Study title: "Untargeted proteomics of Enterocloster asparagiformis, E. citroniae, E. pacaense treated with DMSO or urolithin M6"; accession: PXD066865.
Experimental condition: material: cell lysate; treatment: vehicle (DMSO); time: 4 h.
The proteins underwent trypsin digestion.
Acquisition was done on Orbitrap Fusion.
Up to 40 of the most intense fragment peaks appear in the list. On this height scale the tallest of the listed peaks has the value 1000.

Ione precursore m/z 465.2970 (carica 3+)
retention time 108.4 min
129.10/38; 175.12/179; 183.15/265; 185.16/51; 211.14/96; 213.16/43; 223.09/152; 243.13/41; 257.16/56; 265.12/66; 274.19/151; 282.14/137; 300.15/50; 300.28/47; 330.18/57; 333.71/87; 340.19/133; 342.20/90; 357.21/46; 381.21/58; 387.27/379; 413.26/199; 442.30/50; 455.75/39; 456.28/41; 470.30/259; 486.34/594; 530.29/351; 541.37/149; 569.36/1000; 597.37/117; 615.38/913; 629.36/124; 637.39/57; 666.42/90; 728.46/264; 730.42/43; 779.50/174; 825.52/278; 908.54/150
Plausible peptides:
  KVEIVPLEVIVR, probability 99%
Calculated mass: 1392.8704 Da
Error: -0.9 ppm
Intensity explained: 79%
Cleavages seen: 9 of 11
From protein: Phosphoribosylaminoimidazole-succinocarboxamide synthase (purC, A0ABV1DBD9)
Position in protein: 83-94
Measured neutral mass: 1392.869 Da
Stretches of unproven order: K1-E3
Labelled peaks:
y1: 175.12
int(IV-CO): 185.16
b2-NH3: 211.14
int(IV): 213.16
int(EI): 243.13
y2-NH3: 257.16
y2: 274.19
b6++: 333.71
b3-NH3: 340.19
int(VEI): 342.20
b3: 357.21
y3: 387.27
y7++: 413.26
a4: 442.30
b4: 470.30
y4: 486.34
a5: 541.37
b5: 569.36
y5-H2O: 597.37
y5: 615.38
b6: 666.42
y6: 728.46
b7: 779.50
y7: 825.52
b8: 908.54